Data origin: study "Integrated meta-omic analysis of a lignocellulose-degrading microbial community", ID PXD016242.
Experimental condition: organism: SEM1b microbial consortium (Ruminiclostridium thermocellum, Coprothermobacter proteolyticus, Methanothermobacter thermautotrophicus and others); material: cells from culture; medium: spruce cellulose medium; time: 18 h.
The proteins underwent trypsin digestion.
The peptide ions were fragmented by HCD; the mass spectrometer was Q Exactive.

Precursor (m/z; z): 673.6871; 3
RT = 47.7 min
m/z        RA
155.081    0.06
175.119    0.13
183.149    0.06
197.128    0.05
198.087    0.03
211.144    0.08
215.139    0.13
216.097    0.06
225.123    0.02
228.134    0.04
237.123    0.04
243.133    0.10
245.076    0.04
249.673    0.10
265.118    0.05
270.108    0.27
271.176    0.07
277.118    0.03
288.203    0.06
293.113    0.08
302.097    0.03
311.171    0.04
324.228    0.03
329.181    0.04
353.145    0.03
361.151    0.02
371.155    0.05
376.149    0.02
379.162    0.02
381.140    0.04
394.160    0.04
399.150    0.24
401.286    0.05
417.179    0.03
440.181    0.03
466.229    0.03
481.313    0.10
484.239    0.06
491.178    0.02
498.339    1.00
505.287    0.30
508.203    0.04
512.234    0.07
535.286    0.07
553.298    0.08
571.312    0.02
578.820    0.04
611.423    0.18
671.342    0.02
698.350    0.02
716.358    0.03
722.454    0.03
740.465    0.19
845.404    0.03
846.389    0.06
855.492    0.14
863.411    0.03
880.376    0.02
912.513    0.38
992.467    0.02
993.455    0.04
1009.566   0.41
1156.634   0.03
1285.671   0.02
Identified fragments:
- 175.119: y1
- 288.203: y2
- 401.286: y3
- 498.339: y4
- 249.673: y4^2
- 611.423: y5
- 740.465: y6
- 855.492: y7
- 912.513: y8
- 1009.566: y9
- 505.287: y9^2
- 1156.634: y10
- 578.820: y10^2
- 1285.671: y11
- 243.133: b2
- 571.312: b5
- 863.411: b7
- 271.176: y2-NH3
- 481.313: y4-NH3
- 722.454: y6-H2O
- 225.123: b2-H2O
- 553.298: b5-H2O
- 716.358: b6-H2O
- 845.404: b7-H2O
- 846.389: b7-NH3
- 992.467: b8-H2O
- 993.455: b8-NH3
- 215.139: a2
- 155.081: int(PG)
- 183.149: int(IP-CO)
- 198.087: int(NT-H2O)
- 211.144: int(IP)
- 216.097: int(NT)
- 228.134: int(LN)
- 237.123: int(TY-CO)
- 245.076: int(DE)
- 265.118: int(TY)
- 270.108: int(PGD)
- 277.118: int(EF)
- 293.113: int(YE)
- 302.097: int(GDE)
- 311.171: int(LNT-H2O)
- 324.228: int(IPI)
- 329.181: int(LNT)
- 361.151: int(NTY-H2O)
- 376.149: int(TYE-H2O)
- 379.162: int(NTY)
- 394.160: int(TYE)
- 399.150: int(PGDE)
- 417.179: int(FPGD)
- 440.181: int(YEF)
- 508.203: int(NTYE)
- 512.234: int(PGDEI)
Assignment: ELLNTYEFPGDEIPIIR
Estimated confidence: 0.99
Theoretical neutral mass: 2018.0361 Da
Explained intensity: 93%
Bonds covered: 13 of 16
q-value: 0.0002
Protein match: Elongation factor Tu (tuf, A3DJ00)
Taxon: Acetivibrio thermocellus
Measured neutral mass: 2018.039 Da